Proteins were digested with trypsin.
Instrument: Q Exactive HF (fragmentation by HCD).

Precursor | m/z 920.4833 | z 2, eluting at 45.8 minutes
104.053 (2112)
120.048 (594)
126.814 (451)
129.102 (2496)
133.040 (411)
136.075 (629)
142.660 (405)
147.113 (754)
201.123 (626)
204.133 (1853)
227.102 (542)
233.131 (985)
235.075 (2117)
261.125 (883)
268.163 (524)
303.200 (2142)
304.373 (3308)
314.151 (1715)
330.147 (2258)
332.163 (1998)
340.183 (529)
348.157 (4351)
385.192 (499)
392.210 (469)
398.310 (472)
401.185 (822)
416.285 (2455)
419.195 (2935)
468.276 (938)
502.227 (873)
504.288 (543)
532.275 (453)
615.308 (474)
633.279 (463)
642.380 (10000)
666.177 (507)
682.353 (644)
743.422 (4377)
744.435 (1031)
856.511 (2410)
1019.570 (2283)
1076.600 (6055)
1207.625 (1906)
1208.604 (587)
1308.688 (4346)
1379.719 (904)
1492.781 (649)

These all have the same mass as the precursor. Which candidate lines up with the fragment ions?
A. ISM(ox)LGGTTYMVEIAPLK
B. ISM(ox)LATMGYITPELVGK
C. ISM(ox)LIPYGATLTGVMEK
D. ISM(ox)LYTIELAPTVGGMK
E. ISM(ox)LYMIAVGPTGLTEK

The answer is ISM(ox)LATMGYITPELVGK, option B. b and y ions matched to peaks: 5 for A, 16 for B, 5 for C, 5 for D and 5 for E.

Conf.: 99%
Fragment assignments:
  642.380 y6
  1076.600 y10
  743.422 y7
  348.157 b3
  1308.688 y12
  419.195 internal-SM(ox)LA
  129.102 y1-18
  416.285 y4
  856.511 y8
  1019.570 y9
  330.147 b3-18
  303.200 y3
  235.075 internal-SM(ox)
  104.053 M immonium
  332.163 internal-M(ox)LA
  1207.625 y11
  204.133 y2
  233.131 internal-M(ox)L-28
  468.276 b5-64
  1379.719 y13
  261.125 internal-M(ox)L
  147.113 y1
  1492.781 y14
  136.075 Y immonium
  201.123 b2
  227.102 internal-PE
  340.183 internal-PEL
  615.308 b6-18
  532.275 b5